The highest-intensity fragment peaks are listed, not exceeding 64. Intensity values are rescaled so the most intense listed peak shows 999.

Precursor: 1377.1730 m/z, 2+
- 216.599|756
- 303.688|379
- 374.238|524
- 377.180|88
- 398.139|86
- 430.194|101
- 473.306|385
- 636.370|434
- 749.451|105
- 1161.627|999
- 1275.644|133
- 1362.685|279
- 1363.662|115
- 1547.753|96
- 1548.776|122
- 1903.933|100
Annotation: 374.238 is y3, 377.180 is int(YVN), 430.194 is b5-H2O, 473.306 is y4, 636.370 is y5, 749.451 is y6, 1161.627 is y10, 1275.644 is y11, 1362.685 is y12, 1547.753 is y14
Peptide call: SSSSVTSSQLQNNASNPSNNLYVNLK (confidence 0.90)
Calculated mass: 2752.3264 Da
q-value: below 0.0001
Source protein: ABC transporter permease (IGS65_002785, A0AAX1K4W8)
Species: Streptococcus mutans

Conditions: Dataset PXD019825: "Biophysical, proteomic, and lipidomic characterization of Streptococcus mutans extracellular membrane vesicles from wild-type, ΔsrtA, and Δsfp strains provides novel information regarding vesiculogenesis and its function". The origin of the sample is Streptococcus mutans serotype C. The sample: material: cytoplasmic membrane; medium: Terleckyj defined medium; genotype: wild type. The proteins were cleaved with trypsin. Recorded on Q Exactive HF.